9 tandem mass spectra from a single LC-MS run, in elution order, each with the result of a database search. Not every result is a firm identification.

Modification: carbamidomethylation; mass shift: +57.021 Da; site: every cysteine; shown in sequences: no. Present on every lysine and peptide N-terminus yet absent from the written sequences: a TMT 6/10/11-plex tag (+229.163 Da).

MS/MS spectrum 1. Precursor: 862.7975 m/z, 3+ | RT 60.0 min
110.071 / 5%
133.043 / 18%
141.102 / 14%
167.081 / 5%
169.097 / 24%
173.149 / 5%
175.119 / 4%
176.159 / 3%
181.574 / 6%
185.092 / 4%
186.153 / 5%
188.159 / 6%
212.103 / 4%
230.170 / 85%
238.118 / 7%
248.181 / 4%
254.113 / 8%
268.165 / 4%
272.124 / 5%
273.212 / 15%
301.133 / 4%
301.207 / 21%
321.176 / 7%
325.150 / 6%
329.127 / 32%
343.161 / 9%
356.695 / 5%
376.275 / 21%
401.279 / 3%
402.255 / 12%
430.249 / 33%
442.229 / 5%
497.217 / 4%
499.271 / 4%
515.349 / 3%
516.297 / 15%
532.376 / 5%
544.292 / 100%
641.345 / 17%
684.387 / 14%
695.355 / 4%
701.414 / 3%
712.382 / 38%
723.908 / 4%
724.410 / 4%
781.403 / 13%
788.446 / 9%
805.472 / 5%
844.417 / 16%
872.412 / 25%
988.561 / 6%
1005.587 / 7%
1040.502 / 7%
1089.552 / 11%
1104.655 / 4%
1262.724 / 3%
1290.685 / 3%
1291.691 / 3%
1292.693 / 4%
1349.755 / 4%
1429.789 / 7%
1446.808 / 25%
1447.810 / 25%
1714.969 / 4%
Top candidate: AENPACPAVPSSAVTVSGERK as its M+1 isotope - 0.99
Monoisotopic mass: 2584.3685 Da | Share of listed intensity explained: 86% | Source protein: Multiple PDZ domain protein (Mpdz, Q8VBX6) | Protein positions: 1550-1570
Ions assigned: b(3) = 544.292 | cleaved tag = 230.170 | b(5) = 712.382 | b(2) = 430.249 | internal PAC = 329.127 | y(12) M+1 = 1447.810 | b(6) = 872.412 | y(12) = 1446.808 | internal PA = 169.097 | b(1) = 301.207 | y(1) = 376.275 | Imm-C(cam) = 133.043 | b(4) = 641.345 | a(6) = 844.417 | a(1) = 273.212 | a(3) = 516.297 | a(5) = 684.387 | internal PA-CO = 141.102 | a(2) = 402.255 | internal PSSA = 343.161 | y(5)-NH3 = 788.446 | internal PSS-H2O = 254.113 | y(12)-NH3 = 1429.789 | b(8) = 1040.502 | y(7) = 1005.587 | y(7)-NH3 = 988.561 | internal PSS = 272.124 | y(5) = 805.472 | y(2) = 532.376 | internal PSSAV = 442.229 | internal PS-H2O = 167.081 | y(12)^2 M+1 = 724.410 | internal PS = 185.092 | internal NP = 212.103 | y(11) = 1349.755 | y(12)^2 = 723.908 | internal PAV = 268.165 | y(8) = 1104.655 | internal PACPA = 497.217 | b(5)-NH3 = 695.355 | y(4)-NH3 = 701.414 | y(2)-NH3 = 515.349 | y(10) = 1262.724

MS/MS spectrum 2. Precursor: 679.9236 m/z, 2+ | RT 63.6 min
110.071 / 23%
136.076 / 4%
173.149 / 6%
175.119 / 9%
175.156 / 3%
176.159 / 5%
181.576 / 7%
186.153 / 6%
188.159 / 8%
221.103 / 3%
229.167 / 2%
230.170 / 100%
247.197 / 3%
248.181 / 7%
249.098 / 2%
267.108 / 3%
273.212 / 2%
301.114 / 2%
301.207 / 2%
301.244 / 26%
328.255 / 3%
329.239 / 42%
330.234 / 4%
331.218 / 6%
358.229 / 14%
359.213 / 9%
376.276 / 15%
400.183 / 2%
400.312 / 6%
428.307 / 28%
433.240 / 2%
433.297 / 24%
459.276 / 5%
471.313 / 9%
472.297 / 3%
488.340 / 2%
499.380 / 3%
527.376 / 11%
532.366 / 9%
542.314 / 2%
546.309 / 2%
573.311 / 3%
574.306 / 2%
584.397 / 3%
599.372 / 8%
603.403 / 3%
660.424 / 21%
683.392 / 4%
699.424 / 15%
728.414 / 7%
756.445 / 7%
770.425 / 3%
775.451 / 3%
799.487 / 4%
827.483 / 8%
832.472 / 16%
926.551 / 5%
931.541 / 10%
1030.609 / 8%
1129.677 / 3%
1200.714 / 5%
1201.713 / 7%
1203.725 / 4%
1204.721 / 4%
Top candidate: VVVGDGAVGK - 0.99
Monoisotopic mass: 1357.8335 Da | Precursor mass error: -0.6 ppm | Share of listed intensity explained: 64% | Termini: one end was not made by the enzyme
Ions assigned: cleaved tag = 230.170 | b(1) = 329.239 | b(2) = 428.307 | a(1) = 301.244 | y(2) = 433.297 | y(5) = 660.424 | y(7) = 832.472 | y(1) = 376.276 | b(5) = 699.424 | b(3) = 527.376 | y(8) = 931.541 | y(3) = 532.366 | b(7) = 827.483 | y(9) = 1030.609 | b(6) = 756.445 | a(2) = 400.312 | b(8) = 926.551 | a(7) = 799.487 | y(6) = 775.451 | y(4) = 603.403 | a(3) = 499.380 | b(4) = 584.397 | internal GDGA = 301.114

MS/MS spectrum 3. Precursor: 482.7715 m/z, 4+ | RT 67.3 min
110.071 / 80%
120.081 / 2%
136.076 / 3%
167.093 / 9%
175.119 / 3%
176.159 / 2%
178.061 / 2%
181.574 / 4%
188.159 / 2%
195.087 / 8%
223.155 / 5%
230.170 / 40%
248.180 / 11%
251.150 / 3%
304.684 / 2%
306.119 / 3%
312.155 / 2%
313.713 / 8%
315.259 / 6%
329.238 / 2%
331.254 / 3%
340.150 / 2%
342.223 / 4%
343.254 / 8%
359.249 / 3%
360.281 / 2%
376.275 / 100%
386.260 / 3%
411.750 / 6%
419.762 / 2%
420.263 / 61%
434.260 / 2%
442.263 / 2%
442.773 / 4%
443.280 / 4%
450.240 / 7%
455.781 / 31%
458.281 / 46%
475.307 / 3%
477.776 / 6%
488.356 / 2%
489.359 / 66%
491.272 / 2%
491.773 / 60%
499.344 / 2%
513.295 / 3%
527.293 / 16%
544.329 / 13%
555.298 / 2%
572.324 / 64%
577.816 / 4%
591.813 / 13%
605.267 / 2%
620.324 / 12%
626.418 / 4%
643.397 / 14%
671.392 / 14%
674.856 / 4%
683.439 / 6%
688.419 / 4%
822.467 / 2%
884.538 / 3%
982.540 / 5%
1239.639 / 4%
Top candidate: LN[+0.9840]NVMLNSEGHIK - 0.98
Monoisotopic mass: 1927.0603 Da | Precursor mass error: -1.8 ppm | Share of listed intensity explained: 61% | Source protein: Protein kinase C alpha type (Prkca, P20444) | Protein positions: 466-478
Ions assigned: y(1) = 376.275 | Imm-H = 110.071 | y(2) = 489.359 | b(3) = 572.324 | b(2) = 458.281 | cleaved tag = 230.170 | b(4) = 671.392 | a(4) = 643.397 | a(3) = 544.329 | internal GH-CO = 167.093 | y(3)^2 = 313.713 | b(1) = 343.254 | internal GH = 195.087 | y(4) = 683.439 | a(1) = 315.259 | internal HI-CO = 223.155 | y(4)^2 = 342.223 | y(3) = 626.418 | y(1)-NH3 = 359.249 | internal HI = 251.150 | b(3)-NH3 = 555.298

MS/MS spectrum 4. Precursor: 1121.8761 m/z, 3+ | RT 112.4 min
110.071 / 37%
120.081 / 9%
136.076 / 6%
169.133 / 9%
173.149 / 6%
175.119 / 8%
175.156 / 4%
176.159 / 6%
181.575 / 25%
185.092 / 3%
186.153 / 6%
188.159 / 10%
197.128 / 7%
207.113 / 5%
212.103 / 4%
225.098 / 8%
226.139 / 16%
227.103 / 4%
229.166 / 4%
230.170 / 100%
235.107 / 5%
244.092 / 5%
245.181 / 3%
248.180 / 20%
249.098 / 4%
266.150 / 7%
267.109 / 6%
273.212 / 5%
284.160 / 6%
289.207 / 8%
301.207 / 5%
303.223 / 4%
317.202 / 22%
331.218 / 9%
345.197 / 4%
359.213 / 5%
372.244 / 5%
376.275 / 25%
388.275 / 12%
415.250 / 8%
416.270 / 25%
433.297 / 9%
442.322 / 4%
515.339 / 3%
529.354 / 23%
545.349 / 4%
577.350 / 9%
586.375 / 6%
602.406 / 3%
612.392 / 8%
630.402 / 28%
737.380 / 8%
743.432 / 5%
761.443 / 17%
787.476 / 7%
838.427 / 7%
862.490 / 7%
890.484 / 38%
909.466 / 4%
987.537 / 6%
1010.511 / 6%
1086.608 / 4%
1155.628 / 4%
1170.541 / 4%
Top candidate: SVLTMEPVSFENEHSYLCTATCGSGK as its M+1 isotope - 0.99
Monoisotopic mass: 3361.6034 Da | Share of listed intensity explained: 73%
Ions assigned: cleaved tag = 230.170 | b(6) = 890.484 | Imm-H = 110.071 | b(4) = 630.402 | b(2) = 416.270 | y(1) = 376.275 | b(3) = 529.354 | b(1) = 317.202 | b(5) = 761.443 | a(2) = 388.275 | Imm-F = 120.081 | internal PV-CO = 169.133 | y(2) = 433.297 | y(4) = 577.350 | b(4)-H2O = 612.392 | y(5) = 737.380 | a(1) = 289.207 | internal HS = 225.098 | internal PV = 197.128 | internal PVS-H2O = 266.150 | a(6) = 862.490 | y(6) = 838.427 | Imm-Y = 136.076 | b(7) = 987.537 | internal EH = 267.109 | y(8) = 1010.511 | internal PVS = 284.160 | internal SF-CO = 207.113 | internal EN = 244.092 | b(5)-H2O = 743.432 | internal SF = 235.107 | internal EP = 227.103 | b(9)-H2O = 1155.628 | y(7) = 909.466 | b(8) = 1086.608 | internal EH-H2O = 249.098 | y(9) = 1170.541 | a(4) = 602.406

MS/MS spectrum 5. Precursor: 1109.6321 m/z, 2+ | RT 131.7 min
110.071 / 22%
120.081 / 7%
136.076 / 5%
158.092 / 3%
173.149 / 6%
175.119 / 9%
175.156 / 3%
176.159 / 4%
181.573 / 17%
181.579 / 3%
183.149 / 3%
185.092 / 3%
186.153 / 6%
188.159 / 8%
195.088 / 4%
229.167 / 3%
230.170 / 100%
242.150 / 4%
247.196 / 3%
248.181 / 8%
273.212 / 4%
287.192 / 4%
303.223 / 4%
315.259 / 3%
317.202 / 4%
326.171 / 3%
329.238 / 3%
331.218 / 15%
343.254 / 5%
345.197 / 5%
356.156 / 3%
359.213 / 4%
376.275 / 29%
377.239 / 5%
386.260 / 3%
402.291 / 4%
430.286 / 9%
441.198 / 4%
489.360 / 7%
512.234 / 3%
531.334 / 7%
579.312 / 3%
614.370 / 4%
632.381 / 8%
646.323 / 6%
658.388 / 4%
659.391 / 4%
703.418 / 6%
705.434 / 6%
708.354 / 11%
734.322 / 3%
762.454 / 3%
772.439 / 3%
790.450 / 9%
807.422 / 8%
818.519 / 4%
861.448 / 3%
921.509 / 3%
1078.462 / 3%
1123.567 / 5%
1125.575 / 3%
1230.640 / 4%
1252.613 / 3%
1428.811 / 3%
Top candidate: TVTTASPLDDAVLSELK - 0.99
Monoisotopic mass: 2217.2510 Da | Precursor mass error: -0.6 ppm | Share of listed intensity explained: 51% | Source protein: ATP synthase peripheral stalk subunit OSCP, mitochondrial (Atp5po, Q9DB20) | Protein positions: 142-158 | Termini: one end was not made by the enzyme
Ions assigned: cleaved tag = 230.170 | y(1) = 376.275 | b(1) = 331.218 | b(2) = 430.286 | b(6) = 790.450 | b(4) = 632.381 | y(2) = 489.360 | b(3) = 531.334 | b(5) = 703.418 | y(4) = 705.434 | b(10) = 1230.640 | a(2) = 402.291 | internal PLDD = 441.198 | a(1) = 303.223 | b(4)-H2O = 614.370 | y(5) = 818.519 | internal PLD = 326.171 | a(6) = 762.454 | internal PLDDA = 512.234 | y(11) = 1428.811 | b(6)-H2O = 772.439

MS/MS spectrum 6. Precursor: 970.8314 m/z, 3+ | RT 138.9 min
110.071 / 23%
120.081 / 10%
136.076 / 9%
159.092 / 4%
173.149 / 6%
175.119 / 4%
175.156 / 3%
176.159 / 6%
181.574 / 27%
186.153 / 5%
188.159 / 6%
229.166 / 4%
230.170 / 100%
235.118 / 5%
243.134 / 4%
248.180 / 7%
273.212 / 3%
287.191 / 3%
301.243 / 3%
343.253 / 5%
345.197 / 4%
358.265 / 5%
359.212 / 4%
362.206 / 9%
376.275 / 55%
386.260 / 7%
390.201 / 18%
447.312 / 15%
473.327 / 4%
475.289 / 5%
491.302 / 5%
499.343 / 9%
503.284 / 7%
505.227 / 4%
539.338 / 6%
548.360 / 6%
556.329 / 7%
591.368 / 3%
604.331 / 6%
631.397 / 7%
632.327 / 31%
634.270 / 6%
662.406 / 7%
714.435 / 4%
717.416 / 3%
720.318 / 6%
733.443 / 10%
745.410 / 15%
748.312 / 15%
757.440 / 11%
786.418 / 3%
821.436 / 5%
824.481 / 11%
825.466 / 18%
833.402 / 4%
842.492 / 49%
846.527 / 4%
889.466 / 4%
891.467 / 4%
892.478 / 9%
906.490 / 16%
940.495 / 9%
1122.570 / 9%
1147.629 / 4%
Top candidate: GVIYALWDYEPQHDDELLM[+15.9949]K as its M+1 isotope - 0.60; else other - 0.40
Ions assigned: cleaved tag = 230.170 | y(1) = 376.275 | Imm-H = 110.071 | b(5) = 733.443 | Imm-Y = 136.076 | b(3) = 499.343 | b(4) = 662.406 | b(2) = 386.260 | a(2) = 358.265 | Imm-W = 159.092 | b(8) = 1147.629 | b(6) = 846.527 | b(1) = 287.191

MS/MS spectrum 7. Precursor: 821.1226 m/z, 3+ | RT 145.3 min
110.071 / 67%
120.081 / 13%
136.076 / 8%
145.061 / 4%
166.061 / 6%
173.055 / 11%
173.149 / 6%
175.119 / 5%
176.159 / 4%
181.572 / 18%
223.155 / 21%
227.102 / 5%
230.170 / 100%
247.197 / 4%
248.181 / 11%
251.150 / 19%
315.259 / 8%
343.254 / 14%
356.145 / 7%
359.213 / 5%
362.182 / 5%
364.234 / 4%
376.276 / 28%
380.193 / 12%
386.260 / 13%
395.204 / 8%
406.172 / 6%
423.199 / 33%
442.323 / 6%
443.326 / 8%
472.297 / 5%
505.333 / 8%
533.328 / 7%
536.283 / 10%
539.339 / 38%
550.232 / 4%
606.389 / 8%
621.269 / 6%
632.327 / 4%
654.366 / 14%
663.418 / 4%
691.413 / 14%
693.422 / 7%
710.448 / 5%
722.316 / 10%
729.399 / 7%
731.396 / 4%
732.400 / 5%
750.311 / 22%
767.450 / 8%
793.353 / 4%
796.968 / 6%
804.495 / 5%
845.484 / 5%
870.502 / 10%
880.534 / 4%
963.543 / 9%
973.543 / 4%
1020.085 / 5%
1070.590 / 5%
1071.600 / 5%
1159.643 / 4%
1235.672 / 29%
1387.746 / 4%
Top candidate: LEQEILDFIGNNESPRK as its M+1 isotope - 0.75; else other - 0.25
Ions assigned: cleaved tag = 230.170 | y(1) = 376.276 | b(1) = 343.254 | Imm-F = 120.081 | a(1) = 315.259 | b(4) = 729.399 | b(7) M+1 = 1071.600 | b(7) = 1070.590 | b(2) = 472.297

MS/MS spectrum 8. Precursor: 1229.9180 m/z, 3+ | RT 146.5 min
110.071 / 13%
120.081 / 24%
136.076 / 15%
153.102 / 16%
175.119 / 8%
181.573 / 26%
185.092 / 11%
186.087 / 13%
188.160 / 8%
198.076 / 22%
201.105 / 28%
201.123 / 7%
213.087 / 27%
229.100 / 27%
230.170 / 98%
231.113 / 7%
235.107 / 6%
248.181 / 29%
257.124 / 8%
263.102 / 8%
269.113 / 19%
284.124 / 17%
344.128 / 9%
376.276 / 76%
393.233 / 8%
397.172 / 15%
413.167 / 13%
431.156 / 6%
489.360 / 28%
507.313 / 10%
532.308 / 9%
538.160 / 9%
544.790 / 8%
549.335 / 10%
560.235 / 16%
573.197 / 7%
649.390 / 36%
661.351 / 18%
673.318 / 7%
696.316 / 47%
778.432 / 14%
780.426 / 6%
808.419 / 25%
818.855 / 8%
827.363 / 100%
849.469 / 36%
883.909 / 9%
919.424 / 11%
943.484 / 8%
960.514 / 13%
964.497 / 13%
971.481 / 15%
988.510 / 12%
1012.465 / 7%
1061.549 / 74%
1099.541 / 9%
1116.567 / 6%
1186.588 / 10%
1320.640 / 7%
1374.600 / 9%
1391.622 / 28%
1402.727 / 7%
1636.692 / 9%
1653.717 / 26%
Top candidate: YREFYQCDFDIAGQFDPMIPDAECLK as its M+1 isotope - 0.99
Monoisotopic mass: 3685.7297 Da | Share of listed intensity explained: 79% | Source protein: Histidine--tRNA ligase, cytoplasmic (Hars1, Q61035) | Protein positions: 168-193
Ions assigned: b(10)^2 = 827.363 | cleaved tag = 230.170 | y(1) = 376.276 | y(7) = 1061.549 | b(8)^2 = 696.316 | y(5) = 849.469 | y(3) = 649.390 | internal PM-CO = 201.105 | y(2) = 489.360 | b(8) = 1391.622 | internal DP = 213.087 | internal PM = 229.100 | b(10) = 1653.717 | b(4)-NH3 = 808.419 | Imm-F = 120.081 | b(3)-NH3 = 661.351 | internal PDA = 284.124 | Imm-Y = 136.076 | b(5)-NH3 = 971.481 | y(4) = 778.432 | internal GQ = 186.087 | a(5) = 960.514 | internal PDAE = 413.167 | y(6) = 964.497 | b(5) = 988.510 | b(12)^2 = 919.424 | internal DP-CO = 185.092 | b(2) = 549.335 | b(6)-NH3 = 1099.541 | internal DPM = 344.128 | internal CDFD = 538.160 | b(8)-NH3 = 1374.600 | b(2)-NH3 = 532.308 | b(11)^2 = 883.909 | b(10)-NH3 = 1636.692 | b(10)-NH3^2 = 818.855 | b(1) = 393.233 | internal DF = 263.102 | internal AGQ = 257.124 | y(10) = 1402.727 | internal PDAEC = 573.197 | b(6) = 1116.567 | internal DF-CO = 235.107

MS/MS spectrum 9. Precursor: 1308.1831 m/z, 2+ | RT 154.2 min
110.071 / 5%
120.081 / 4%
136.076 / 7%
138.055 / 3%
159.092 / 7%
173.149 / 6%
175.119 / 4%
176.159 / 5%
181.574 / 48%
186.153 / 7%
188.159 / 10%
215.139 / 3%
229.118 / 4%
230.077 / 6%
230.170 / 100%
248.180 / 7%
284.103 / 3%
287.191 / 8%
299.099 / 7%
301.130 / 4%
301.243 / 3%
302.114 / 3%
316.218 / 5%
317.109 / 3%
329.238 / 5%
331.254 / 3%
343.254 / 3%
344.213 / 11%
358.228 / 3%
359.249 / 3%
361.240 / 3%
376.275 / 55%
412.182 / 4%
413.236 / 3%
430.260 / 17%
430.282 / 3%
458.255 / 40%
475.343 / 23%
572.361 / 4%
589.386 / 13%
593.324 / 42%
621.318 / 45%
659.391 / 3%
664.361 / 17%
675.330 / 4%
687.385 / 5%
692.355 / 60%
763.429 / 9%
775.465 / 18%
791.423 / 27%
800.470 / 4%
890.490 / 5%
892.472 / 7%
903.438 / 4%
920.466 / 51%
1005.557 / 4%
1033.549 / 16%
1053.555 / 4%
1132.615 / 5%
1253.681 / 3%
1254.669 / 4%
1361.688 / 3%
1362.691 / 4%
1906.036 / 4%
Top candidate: GGNYAVELVNDSLYDWNVK as its M+1 isotope - 0.99
Monoisotopic mass: 2613.3481 Da | Share of listed intensity explained: 81% | Source protein: Ubiquitin-conjugating enzyme E2 Q1 (Ube2q1, Q7TSS2) | Protein positions: 271-289
Ions assigned: cleaved tag = 230.170 | b(5) = 692.355 | y(1) = 376.275 | b(7) = 920.466 | b(4) = 621.318 | a(4) = 593.324 | b(3) = 458.255 | b(6) = 791.423 | y(2) = 475.343 | y(4) = 775.465 | a(5) = 664.361 | a(3) = 430.260 | b(8) = 1033.549 | y(3) = 589.386 | b(2) = 344.213 | a(6) = 763.429 | b(1) = 287.191 | Imm-Y = 136.076 | Imm-W = 159.092 | internal NDS-H2O = 299.099 | a(7) = 892.472 | internal ND = 230.077 | b(9) = 1132.615 | a(2) = 316.218 | y(5) = 890.490 | y(6) = 1053.555 | internal WN = 301.130 | b(7)-NH3 = 903.438 | y(3)-NH3 = 572.361 | b(5)-NH3 = 675.330 | internal VE = 229.118 | a(8) = 1005.557 | b(11) M+1 = 1362.691 | b(11) = 1361.688 | internal AVEL = 413.236 | internal DW = 302.114 | internal NDS = 317.109 | y(8) = 1253.681 | y(1)-NH3 = 359.249

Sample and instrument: The biological source of the sample is Mus musculus. Sample conditions: strain: C57BL/6J background; material: hippocampus; time: postnatal day 20; extract: total proteome (phospho-enrichment flow-through), high-pH reversed-phase fraction; tmt mix: 5 control and 5 Ndr1/2 double knockout hippocampi; fraction: high-pH fraction 4. Protein digestion was performed with trypsin. Run on Orbitrap Eclipse, fragmented with HCD.